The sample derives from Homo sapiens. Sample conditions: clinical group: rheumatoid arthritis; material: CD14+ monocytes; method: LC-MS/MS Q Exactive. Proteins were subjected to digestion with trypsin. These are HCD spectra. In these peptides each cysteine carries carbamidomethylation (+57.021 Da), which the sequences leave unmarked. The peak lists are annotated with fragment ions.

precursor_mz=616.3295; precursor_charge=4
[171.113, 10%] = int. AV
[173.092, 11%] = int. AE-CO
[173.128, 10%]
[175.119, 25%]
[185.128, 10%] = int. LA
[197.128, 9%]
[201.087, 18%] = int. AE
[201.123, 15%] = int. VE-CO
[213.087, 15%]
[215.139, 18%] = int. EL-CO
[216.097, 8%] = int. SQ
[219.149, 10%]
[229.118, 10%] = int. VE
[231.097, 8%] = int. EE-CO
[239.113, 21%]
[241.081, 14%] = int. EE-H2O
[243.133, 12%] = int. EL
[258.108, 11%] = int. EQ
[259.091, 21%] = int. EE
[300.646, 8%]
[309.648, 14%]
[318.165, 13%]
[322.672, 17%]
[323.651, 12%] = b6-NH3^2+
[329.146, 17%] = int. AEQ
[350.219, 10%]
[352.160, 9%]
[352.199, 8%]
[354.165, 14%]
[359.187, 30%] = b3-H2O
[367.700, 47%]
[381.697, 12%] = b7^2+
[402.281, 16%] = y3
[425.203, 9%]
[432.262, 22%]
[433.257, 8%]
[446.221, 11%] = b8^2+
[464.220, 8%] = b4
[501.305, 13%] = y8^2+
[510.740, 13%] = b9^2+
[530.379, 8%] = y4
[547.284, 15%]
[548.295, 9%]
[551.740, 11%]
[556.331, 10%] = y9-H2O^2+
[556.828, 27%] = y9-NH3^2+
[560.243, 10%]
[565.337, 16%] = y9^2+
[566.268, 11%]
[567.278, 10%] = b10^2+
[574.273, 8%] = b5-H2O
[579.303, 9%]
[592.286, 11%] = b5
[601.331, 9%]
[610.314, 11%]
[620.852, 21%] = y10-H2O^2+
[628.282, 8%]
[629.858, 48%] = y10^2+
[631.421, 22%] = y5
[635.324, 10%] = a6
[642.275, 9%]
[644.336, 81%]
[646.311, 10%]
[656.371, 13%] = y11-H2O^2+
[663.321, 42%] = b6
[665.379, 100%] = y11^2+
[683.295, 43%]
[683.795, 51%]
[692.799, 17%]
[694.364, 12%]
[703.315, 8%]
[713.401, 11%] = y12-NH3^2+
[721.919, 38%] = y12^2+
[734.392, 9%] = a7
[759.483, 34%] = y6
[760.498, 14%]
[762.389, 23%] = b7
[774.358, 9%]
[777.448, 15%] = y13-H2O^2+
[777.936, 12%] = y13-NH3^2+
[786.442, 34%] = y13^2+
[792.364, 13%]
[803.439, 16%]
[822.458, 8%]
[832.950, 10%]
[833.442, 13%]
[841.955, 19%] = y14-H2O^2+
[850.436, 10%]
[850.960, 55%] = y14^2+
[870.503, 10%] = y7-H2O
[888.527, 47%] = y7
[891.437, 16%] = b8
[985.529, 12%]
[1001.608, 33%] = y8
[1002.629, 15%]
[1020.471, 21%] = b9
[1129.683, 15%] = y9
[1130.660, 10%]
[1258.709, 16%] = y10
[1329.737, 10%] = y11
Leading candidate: (-17.03)-QKHSQAVEELAEQLEQTKRVK
Posterior probability: 99%
Theoretical neutral mass: 2461.2925 Da
Mass error: -1.5 ppm
Cleavages seen: 15 of 20
Species: Homo sapiens
Precursor neutral mass: 2461.289 Da